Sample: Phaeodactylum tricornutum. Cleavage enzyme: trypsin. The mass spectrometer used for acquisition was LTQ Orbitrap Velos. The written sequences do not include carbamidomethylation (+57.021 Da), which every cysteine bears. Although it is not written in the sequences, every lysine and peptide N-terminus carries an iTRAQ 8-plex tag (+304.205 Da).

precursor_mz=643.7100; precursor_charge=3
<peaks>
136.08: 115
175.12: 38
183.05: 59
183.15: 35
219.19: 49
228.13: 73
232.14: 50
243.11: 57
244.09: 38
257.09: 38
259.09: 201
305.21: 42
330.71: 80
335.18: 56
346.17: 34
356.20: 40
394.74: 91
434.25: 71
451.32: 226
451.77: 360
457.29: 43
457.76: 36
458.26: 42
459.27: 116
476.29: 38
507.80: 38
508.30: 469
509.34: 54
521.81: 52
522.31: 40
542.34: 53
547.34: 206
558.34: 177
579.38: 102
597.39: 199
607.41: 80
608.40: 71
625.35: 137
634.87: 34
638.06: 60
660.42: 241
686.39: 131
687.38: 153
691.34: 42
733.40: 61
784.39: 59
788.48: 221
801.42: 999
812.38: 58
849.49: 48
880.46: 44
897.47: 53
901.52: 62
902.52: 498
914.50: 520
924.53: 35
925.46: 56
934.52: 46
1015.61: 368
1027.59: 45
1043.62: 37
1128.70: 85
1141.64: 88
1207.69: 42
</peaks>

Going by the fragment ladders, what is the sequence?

The precursor ion (m/z 643.7100, charge 3+) has a neutral mass of 1928.108 Da.

y series (read from the C-terminus; start 19.018, water plus a proton):
y1 175.12: +156.10 = R
y2 232.14: +57.02 = G
y4 459.27: +227.13 = possibly A + R, or L/I + N, or Q + V (order not shown)
y5 558.34: +99.07 = V
y6 687.38: +129.04 = E
y7 801.42: +114.04 = N
y8 914.50: +113.08 = L/I
y9 1027.59: +113.09 = L/I
y10 1141.64: +114.05 = N
From the last y ion to the whole peptide (MH+): 787.48 = residues not identified by this step

b ions: N-terminus first, starting mass one proton (1.007):
b1 434.25: +433.24 = E with the terminal +304.21
b2 547.34: +113.09 = L/I
b3 660.42: +113.08 = L/I
b4 788.48: +128.06 = Q
b5 902.52: +114.04 = N
b6 1015.61: +113.09 = L/I
b7 1128.70: +113.09 = L/I

So far the sequence reads ELLQNLLNEV<gap 227.13>GR, with masses in place of the unread parts. Each L may be isoleucine.

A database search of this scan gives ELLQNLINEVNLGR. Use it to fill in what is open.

227.13: NL, 227.127 by calculation
Its calculated mass is 1928.100 Da, and the precursor gives 1928.108.

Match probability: 99%
Interpreted peaks: 175.12 is y1; 228.13 is int NL; 232.14 is y2; 243.11 is int QN; 244.09 is int NE; 335.18 is y6-18(2+); 356.20 is int LQN; 434.25 is b1; 457.76 is y8(2+); 459.27 is y4; 547.34 is b2; 558.34 is y5; 660.42 is b3; 687.38 is y6; 784.39 is y7-17; 788.48 is b4; 801.42 is y7; 897.47 is y8-17; 902.52 is b5; 914.50 is y8; 1015.61 is b6; 1027.59 is y9; 1128.70 is b7; 1141.64 is y10